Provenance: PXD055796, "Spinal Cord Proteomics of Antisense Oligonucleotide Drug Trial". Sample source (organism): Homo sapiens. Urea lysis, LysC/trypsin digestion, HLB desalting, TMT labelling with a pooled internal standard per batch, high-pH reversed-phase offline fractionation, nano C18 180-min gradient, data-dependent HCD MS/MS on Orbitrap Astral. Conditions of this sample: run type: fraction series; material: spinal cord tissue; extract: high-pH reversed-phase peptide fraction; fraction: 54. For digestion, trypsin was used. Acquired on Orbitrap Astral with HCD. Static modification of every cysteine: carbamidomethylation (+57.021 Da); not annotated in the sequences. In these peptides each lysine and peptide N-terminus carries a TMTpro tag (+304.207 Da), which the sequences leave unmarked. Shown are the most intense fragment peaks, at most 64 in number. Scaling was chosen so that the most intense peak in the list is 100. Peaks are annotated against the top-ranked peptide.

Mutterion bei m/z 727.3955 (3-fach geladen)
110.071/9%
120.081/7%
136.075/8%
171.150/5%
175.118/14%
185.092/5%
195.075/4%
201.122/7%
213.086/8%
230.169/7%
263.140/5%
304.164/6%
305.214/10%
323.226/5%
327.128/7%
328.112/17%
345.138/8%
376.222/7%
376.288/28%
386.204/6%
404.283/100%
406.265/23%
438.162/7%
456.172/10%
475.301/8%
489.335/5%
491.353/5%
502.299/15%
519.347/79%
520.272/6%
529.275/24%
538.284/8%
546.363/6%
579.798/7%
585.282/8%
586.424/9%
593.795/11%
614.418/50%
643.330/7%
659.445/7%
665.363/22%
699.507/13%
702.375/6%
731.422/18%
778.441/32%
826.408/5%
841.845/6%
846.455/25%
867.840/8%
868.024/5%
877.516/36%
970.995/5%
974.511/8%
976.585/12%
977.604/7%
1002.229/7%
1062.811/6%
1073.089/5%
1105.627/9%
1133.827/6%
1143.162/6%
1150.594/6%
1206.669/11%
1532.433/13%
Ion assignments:
y1	175.118
y2	304.164
y4	502.299
y5	665.363
y6	778.441
y7	877.516
y8	976.585
y9	1105.627
y10	1206.669
b1	406.265
b2	519.347
b4	731.422
b5	846.455
b6	974.511
y3-NH3	386.204
a2	491.353
internal-DQT-H2O	327.128
internal-PDD	328.112
internal-DQT	345.138
internal-VIY	376.222
internal-PDDQ	456.172
immonium Y	136.075
whole tag	305.214
Best hit: TLPDDQTEVVIYVVER
Confidence: 99%
Chemical formula: C91[13C]7H159N21[15N]2O32
Theoretical neutral mass: 2179.1697 Da
Matched intensity: 46%
Bonds covered: 13 of 15
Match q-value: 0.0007
From protein: Nucleoporin p54 (NUP54, Q7Z3B4)
Species: Homo sapiens
Neutral mass: 2179.165 Da
Order not fixed by the main ion series: P3-D4